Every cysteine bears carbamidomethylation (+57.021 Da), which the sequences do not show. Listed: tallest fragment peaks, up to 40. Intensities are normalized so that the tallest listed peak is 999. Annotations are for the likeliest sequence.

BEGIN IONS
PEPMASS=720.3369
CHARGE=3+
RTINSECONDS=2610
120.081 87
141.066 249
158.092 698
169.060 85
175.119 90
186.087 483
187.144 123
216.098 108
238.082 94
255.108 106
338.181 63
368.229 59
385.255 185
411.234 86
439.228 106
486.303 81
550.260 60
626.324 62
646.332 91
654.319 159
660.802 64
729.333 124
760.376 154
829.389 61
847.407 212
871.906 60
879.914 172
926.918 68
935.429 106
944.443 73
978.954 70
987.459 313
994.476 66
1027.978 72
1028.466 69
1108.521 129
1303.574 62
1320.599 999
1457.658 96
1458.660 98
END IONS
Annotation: y1 = 175.119; y3 = 385.255; y4 = 486.303; y5 = 646.332; y6 = 760.376; y7 = 847.407; y8 = 994.476; y9 = 1108.521; y11 = 1320.599; y11^2+ = 660.802; y12 = 1457.658; y12^2+ = 729.333; y14^2+ = 829.389; y15^2+ = 879.914; y17^2+ = 987.459; b2 = 186.087; y3-17 = 368.229; y11-17 = 1303.574; y16-17^2+ = 935.429; y17-17^2+ = 978.954; b2-17 = 169.060; b3-18 = 255.108; a2 = 158.092; internal SQ = 216.098; internal SLH = 338.181; internal TSLH = 439.228; imm(F) = 120.081; y12 isotope = 1458.660
ID: NASQTSLHPDNFSNCTPIR, near certain
Formula: C89H139N29O32S
Monoisotopic mass: 2157.9862 Da
Precursor error: +1.3 ppm
Explained intensity: 81%
Bonds covered: 13 of 18
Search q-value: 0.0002
From protein: Protein SKG6 (SKG6, P32900)
Order taken from the database: N1-A2, S3-Q4, S6-L7, P9-D10, P17-I18

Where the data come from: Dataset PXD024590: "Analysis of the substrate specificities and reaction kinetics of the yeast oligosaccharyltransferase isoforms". The biological material was derived from Saccharomyces cerevisiae. Conditions of this sample: strain: BY4742 derivative; material: purified oligosaccharyltransferase complex; genotype: OST3 complex only (ost6 deletion, OST3 overexpression, OST4-1D4 tag); extract: tryptic peptides, EndoH deglycosylated. Peptides were generated by digestion with trypsin. How were the spectra acquired? On Q Exactive, using HCD.